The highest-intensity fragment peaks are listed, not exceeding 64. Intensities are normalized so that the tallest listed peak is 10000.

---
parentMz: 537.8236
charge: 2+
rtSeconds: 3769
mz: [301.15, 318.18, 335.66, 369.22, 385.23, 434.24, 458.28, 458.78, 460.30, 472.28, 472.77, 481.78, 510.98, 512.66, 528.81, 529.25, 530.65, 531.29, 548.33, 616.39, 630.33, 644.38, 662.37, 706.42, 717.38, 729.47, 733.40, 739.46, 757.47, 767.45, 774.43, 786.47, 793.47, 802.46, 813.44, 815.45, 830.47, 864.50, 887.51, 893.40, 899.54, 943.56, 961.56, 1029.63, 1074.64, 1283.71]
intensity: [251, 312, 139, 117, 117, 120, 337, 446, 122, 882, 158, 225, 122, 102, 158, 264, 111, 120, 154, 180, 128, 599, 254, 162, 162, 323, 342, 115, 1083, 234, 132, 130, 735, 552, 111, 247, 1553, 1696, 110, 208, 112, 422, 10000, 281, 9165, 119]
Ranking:
  LPASKFLWL	very high
Modifications: none
Molecular formula: C55H83N11O11
Theoretical neutral mass: 1073.6274 Da
Explained intensity: 78%
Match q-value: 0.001
Taxon: Homo sapiens
Stretches of unproven order: K5-F6
What each peak is:
y(2) 318.18
b(4) 369.22
int. ASKF 434.24
b(8)^2 472.28
y(8)-17^2 472.77
int. PASKF 531.29
a(6) 616.39
b(6) 644.38
a(7) 729.47
b(7)-18 739.46
b(7) 757.47
y(6) 793.47
y(7) 864.50
b(8) 943.56
y(8) 961.56
precursor 1074.64

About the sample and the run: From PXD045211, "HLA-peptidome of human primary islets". Species sampled: Homo sapiens. Prep note: protease digestion skipped. Instrument of acquisition: timsTOF SCP.